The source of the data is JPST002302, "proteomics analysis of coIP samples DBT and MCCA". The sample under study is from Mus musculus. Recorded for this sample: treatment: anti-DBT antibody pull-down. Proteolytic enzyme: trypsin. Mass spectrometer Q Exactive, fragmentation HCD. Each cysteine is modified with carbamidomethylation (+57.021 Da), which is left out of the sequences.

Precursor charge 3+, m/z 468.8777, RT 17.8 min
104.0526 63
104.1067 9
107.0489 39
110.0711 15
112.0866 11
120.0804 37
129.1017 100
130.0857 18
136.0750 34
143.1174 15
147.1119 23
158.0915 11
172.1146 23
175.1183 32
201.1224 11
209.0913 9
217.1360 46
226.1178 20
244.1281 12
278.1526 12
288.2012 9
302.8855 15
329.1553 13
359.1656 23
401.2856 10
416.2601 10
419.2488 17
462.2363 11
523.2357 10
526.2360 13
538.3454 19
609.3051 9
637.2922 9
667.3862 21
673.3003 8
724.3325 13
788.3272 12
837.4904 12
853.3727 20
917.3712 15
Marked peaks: y1-H2O = 129.1017; imm(M) = 104.0526; a2 = 217.1360; imm(F) = 120.0804; y1 = 147.1119; y7-CH4SO = 853.3727; y1-NH3 = 130.0857; y7 = 917.3712; y4 = 526.2360; y6-CH4SO = 724.3325; y6 = 788.3272; y2 = 278.1526; y4-CH4SO = 462.2363; y8 2+ = 523.2357; y10 2+ = 637.2922; y5-CH4SO = 609.3051; y5 = 673.3003
Peptide candidates:
1. MLDKEDFTM[Oxidation]MK (prob. 95%)
2. MLDKEDFTMM[Oxidation]K (prob. 5%)
PTMs: oxidation on M9 | Elemental formula: C59H97N13O20S3 | Explained intensity: 52% | Backbone bonds with an ion: 8 of 10 | From protein: Glycogen [starch] synthase, muscle (Gys1, Q9Z1E4) | Protein's organism: Mus musculus | Order taken from the database: L2-D3, T8-M9